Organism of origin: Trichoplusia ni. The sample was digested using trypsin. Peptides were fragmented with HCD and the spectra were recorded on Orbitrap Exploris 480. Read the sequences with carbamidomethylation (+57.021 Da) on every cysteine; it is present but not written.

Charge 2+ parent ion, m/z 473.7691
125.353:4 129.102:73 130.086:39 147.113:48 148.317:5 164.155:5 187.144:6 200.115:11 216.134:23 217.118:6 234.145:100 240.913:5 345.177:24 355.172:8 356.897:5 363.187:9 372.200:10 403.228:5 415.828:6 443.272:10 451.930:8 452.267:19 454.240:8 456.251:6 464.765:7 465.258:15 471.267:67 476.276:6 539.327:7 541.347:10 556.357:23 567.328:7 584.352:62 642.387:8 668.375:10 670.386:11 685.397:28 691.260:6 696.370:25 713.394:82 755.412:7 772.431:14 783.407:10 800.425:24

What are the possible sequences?
(+43.01)-RTAVIESK
Certainty: good, 90%
Competing matches: none

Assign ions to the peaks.
y1-18	129.102
y1-17	130.086
y1	147.113
b1	200.115
y2-18	216.134
y2-17	217.118
y2	234.145
y3-18	345.177
b3-17	355.172
y3	363.187
b3	372.200
a4	443.272
b4-17	454.240
precursor-18(2+)	464.765
precursor-17(2+)	465.258
b4	471.267
y4	476.276
a5	556.357
b5-17	567.328
b5	584.352
a6	685.397
b6-17	696.370
b6	713.394
a7	772.431
b7-17	783.407
b7	800.425

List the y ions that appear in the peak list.
y1, y2, y3 and y4.

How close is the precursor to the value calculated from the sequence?
A theoretical m/z of 473.7694 puts the error at -0.7 ppm.

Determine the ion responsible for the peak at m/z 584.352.
The m/z 584.352 peak is b5, meaning the first 5 residues (RTAVI), charge 1+.